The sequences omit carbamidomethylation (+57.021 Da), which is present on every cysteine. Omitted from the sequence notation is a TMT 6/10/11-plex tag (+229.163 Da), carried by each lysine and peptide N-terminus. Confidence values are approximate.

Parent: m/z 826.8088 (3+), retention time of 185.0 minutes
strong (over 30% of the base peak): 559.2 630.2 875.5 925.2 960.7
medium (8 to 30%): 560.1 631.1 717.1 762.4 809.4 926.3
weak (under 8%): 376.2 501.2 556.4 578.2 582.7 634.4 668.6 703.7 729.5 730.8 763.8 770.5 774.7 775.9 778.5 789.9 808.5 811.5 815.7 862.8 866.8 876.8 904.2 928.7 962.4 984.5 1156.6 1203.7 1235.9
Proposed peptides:
- ALAAPLDLVAAGCALLVAPTWR (confidence 0.60)
Annotation: b(17)(2+) at 925.2, b(18)(2+) at 960.7, y(4) at 559.2, y(5) at 630.2, b(16)(2+) at 875.5, b(14)(2+) at 762.4, y(5)+i at 631.1, y(4)+i at 560.1, y(6) at 729.5, b(4) at 556.4, b(11) at 1235.9

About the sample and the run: The sample comes from Paratrimastix pyriformis. Sample details: material: cells; tmt channels: differential centrifugation subcellular fractions (LOPIT). Digestion protease: trypsin. Spectra were recorded on Orbitrap Fusion using CID fragmentation. Fragment tolerance: 0.5 m/z.